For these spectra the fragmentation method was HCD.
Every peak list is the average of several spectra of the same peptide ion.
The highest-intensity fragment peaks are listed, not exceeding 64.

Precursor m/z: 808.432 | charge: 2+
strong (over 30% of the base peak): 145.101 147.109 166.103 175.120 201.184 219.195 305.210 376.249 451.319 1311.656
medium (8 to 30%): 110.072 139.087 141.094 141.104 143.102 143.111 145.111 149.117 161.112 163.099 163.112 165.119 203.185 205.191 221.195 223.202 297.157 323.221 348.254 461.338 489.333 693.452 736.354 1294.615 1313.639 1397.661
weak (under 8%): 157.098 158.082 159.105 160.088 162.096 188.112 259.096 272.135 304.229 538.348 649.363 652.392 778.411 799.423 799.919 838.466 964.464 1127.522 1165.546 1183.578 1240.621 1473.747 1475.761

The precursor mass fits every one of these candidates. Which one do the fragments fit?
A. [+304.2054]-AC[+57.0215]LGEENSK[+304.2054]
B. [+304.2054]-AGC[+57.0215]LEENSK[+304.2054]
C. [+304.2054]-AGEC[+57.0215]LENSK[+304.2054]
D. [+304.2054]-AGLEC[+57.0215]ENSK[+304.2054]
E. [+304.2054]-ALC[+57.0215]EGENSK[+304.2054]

E; [+304.2054]-ALC[+57.0215]EGENSK[+304.2054].

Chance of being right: 0.99
Peaks accounted for: 451.319 = y1, 538.348 = y2, 652.392 = y3, 838.466 = y5, 1127.522 = y7, 1240.621 = y8, 376.249 = b1, 489.333 = b2, 649.363 = b3, 778.411 = b4, 964.464 = b6, 1165.546 = b8, 348.254 = a1, 461.338 = a2, 799.423 = p-H2O 2+, 799.919 = p-NH3 2+, 305.210 = cleaved tag